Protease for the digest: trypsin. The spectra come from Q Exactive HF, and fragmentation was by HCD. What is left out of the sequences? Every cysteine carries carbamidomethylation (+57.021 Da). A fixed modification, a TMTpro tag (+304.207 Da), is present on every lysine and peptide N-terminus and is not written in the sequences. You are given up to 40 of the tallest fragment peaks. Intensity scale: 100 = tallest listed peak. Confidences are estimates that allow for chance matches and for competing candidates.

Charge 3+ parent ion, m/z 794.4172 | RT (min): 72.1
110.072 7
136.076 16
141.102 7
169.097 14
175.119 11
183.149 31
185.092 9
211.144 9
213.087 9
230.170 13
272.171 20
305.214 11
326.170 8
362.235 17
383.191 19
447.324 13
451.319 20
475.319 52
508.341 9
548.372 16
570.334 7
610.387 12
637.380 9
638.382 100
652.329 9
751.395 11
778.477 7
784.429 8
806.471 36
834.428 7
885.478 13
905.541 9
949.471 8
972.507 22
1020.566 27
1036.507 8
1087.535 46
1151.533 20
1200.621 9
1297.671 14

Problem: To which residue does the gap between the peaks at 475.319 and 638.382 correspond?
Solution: For a gap of 163.063, the match is tyrosine (Y), with residue mass 163.063.

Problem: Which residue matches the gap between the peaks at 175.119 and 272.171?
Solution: The residue mass of proline (P) is 97.053, which matches the gap of 97.052.

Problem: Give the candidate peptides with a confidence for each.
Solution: GIYPAVDPLDSTSTM[Oxidation]LQPR
Posterior probability: 99%

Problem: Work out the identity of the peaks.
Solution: immonium Y at 136.076; int(PA-CO) at 141.102; int(PA) at 169.097; y1 at 175.119; int(PL-CO) at 183.149; int(DP-CO) at 185.092; int(PL) at 211.144; int(DP) at 213.087; y2 at 272.171; cleaved tag at 305.214; int(DPL) at 326.170; b1 at 362.235; int(PAVD) at 383.191; a2 at 447.324; b2 at 475.319; a3 at 610.387; b3 at 638.382; a5 at 778.477; y7-CH4SO at 784.429; b5 at 806.471; y8-CH4SO at 885.478; b6 at 905.541; y8 at 949.471; y9-CH4SO at 972.507; b7 at 1020.566; y9 at 1036.507; y10-CH4SO at 1087.535; y10 at 1151.533; y11-CH4SO at 1200.621; y12-CH4SO at 1297.671

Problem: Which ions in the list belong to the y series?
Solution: y1, y2, y8, y9 and y10.